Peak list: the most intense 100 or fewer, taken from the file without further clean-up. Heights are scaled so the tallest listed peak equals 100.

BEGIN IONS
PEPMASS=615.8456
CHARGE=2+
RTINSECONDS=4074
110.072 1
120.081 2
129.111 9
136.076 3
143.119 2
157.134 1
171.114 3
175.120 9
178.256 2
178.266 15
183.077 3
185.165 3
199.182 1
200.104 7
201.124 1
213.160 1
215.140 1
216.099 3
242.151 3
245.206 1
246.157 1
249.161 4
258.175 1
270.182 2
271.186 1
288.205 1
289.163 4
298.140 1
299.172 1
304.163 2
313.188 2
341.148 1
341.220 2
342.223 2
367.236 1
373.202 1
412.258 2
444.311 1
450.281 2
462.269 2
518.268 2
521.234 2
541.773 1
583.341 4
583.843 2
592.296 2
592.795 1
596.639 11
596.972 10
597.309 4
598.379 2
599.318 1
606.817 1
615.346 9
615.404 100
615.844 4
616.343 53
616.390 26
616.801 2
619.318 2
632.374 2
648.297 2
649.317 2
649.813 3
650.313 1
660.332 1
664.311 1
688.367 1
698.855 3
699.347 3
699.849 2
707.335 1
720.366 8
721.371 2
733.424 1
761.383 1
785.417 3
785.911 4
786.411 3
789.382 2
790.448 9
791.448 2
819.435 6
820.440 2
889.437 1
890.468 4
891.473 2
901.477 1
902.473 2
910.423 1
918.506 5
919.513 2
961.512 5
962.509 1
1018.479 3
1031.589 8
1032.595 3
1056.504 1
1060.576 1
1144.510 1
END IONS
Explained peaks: 143.119 a2+ | 171.114 b2+ | 175.120 y1+ | 242.151 VAA internal | 270.182 b3+ | 271.186 b3+ 13C | 289.163 y3+ | 341.220 b4+ | 412.258 b5+ | 518.268 y5+ | 615.844 prec++ | 619.318 y6+ | 720.366 y7+ | 721.371 y7+ 13C | 819.435 y8+ | 820.440 y8+ 13C | 890.468 y9+ | 891.473 y9+ 13C | 961.512 y10+ | 962.509 y10+ 13C | 1060.576 y11+
Candidate: GIVAAVTTTQGGR (near certain)
Molecular formula: C51H91N17O18 | Calculated mass: 1229.6728 Da | Explained intensity: 15% | Backbone bonds with an ion: 9 of 12 | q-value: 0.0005 | Observed mass: 1229.677 Da

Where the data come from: The sample was sourced from Rhizobium etli CFN 42. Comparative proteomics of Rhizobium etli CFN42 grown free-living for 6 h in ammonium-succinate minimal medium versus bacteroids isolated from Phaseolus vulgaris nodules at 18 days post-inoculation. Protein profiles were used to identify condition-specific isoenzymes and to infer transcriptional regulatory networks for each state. Sample conditions: strain: CFN42; material: bacteroids from root nodules; setting: symbiosis with Phaseolus vulgaris; time: 18 days post-inoculation. The protease here was trypsin. Fragmentation by HCD; spectra measured on LTQ.